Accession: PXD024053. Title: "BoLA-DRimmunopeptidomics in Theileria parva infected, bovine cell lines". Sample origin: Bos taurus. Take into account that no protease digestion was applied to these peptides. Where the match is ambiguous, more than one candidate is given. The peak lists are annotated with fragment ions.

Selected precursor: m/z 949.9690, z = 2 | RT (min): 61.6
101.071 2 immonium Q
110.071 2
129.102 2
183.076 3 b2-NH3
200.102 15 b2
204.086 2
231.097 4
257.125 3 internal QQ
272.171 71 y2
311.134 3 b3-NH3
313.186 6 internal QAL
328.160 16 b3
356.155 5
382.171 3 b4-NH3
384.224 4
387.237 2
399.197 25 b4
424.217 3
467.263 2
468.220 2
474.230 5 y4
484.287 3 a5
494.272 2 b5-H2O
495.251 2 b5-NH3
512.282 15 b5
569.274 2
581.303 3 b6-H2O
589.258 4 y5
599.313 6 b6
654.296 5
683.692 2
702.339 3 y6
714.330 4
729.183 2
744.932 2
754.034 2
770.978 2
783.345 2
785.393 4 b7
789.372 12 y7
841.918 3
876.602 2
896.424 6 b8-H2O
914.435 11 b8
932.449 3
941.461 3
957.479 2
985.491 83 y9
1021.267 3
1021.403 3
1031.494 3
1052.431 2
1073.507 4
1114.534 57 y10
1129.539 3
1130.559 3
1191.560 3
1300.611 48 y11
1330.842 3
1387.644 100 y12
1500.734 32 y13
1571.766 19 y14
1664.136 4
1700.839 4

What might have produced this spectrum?
AQQALSWEPVSLDSDPR
Assignment confidence: 99%
Competing matches: n/a

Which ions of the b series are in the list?
b2, b3, b4, b5, b6, b7 and b8.